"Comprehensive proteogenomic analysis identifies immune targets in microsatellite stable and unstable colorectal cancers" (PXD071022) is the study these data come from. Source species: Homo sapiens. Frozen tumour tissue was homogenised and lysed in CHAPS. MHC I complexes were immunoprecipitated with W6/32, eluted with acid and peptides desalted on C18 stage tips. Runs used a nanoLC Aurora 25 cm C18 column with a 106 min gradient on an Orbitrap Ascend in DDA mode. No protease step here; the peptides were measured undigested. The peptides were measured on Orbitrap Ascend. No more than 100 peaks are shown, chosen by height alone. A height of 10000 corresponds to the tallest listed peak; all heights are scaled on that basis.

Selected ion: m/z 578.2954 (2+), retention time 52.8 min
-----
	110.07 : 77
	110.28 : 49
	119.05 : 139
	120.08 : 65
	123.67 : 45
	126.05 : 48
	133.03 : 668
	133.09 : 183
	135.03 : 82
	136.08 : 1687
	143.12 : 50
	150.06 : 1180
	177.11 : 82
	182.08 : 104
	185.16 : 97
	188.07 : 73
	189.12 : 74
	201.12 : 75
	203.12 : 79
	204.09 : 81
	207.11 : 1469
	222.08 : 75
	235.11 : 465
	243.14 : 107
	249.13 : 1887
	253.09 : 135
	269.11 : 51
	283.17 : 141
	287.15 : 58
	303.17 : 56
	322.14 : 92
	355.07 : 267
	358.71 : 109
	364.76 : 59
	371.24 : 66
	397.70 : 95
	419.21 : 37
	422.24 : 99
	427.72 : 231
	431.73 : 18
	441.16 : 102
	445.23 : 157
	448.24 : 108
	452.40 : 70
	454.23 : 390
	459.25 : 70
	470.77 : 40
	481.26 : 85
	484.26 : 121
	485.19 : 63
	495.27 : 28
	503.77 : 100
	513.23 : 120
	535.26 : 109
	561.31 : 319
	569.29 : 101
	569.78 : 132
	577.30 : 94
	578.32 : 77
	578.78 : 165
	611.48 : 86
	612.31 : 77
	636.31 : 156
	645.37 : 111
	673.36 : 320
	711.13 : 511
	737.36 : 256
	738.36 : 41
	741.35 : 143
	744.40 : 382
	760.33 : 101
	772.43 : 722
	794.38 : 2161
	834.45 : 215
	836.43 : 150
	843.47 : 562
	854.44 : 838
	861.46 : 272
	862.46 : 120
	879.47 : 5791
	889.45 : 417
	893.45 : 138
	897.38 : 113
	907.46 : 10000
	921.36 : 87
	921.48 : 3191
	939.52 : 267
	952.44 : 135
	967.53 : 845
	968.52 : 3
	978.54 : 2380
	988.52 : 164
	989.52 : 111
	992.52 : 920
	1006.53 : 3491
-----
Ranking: {"YASGRTTGIVM": "99%"}
PTMs: none; Formula: C49H82N14O16S; Backbone bonds with an ion: 8 of 10; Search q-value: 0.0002; Measured neutral mass: 1154.576 Da
Peak labels: imm Y 136.08, y1 150.06, a2 207.11, b2 235.11, y2 249.13, b3 322.14, b8^2+ 397.70, b9-H2O^2+ 445.23, b9^2+ 454.23, b10^2+ 503.77, precursor-H2O^2+ 569.29, precursor-NH3^2+ 569.78, b6 636.31, b7 737.36, b7 13C 738.36, b8 794.38, y8 834.45, a9 879.47, b9-H2O 889.45, b9 907.46, y9 921.48, a10 978.54, b10-H2O 988.52, b10-H2O 13C 989.52, y10 992.52, b10 1006.53